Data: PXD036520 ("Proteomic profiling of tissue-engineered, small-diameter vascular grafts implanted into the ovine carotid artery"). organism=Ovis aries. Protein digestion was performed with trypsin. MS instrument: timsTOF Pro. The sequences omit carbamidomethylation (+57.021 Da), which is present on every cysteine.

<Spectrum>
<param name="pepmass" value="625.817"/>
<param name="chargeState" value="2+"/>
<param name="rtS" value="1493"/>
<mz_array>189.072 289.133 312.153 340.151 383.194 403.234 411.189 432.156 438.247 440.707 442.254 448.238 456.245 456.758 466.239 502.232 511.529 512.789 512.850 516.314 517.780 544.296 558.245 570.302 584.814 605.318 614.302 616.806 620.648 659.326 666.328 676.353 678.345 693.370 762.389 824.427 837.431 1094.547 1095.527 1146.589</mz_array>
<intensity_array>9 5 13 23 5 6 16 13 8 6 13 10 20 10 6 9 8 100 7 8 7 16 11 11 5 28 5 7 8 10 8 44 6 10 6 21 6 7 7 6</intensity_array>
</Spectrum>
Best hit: [Gln->pyro-Glu]-QDIAFAYQRR
Confidence: almost certain
Bond coverage: 5 of 9
Protein: Annexin A2 (ANXA2, A2SW69)
Protein positions: 69-78
Measured neutral mass: 1249.619 Da
Residues the ladder does not order: A6-R10
Peak annotations: 312.153 a3; 340.151 b3; 383.194 a4; 403.234 int. IAFA; 411.189 b4; 442.254 y3-17; 456.245 y7^2; 512.789 y8^2; 558.245 b5; 570.302 y9^2; 605.318 y4-17; 616.806 prec-18^2; 676.353 y5-17; 693.370 y5